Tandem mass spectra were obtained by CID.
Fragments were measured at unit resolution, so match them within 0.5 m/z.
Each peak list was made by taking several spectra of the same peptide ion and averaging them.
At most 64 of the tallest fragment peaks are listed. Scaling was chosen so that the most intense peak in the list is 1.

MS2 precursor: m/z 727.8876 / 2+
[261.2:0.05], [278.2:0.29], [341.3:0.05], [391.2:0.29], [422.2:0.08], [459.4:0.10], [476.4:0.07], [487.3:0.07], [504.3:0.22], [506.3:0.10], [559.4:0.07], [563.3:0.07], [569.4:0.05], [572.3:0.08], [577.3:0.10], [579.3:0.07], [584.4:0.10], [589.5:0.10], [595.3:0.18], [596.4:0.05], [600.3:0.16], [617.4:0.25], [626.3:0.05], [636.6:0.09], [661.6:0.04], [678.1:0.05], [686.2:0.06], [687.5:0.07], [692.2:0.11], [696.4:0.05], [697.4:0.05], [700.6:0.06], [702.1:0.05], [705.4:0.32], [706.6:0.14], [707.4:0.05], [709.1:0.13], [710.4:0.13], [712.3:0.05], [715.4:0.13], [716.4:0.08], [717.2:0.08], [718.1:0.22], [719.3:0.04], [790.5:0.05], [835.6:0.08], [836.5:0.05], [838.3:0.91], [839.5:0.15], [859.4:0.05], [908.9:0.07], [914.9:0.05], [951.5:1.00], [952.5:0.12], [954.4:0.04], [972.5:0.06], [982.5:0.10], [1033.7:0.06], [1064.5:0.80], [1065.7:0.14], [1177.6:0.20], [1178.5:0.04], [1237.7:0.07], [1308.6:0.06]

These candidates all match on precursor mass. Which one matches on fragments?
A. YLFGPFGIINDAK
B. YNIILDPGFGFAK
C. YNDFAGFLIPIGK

Answer B: YNIILDPGFGFAK. The b and y ions that match come to 5 for A, 16 for B and 4 for C.

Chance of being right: 99%
Fragment ions:
b2-NH3	261.2
b2	278.2
b3	391.2
y4	422.2
b4-NH3	487.3
b4	504.3
y5	569.4
y11²⁺ or a5	589.5
b5-NH3	600.3
b5	617.4
y6	626.3
y7-H2O	705.4
y7-H2O iso1	706.6
b6-NH3	715.4
y8	838.3
y9	951.5
y9 iso1	952.5
y10	1064.5
y10 iso1	1065.7
y11	1177.6
y11 iso1	1178.5
b11	1237.7
b12	1308.6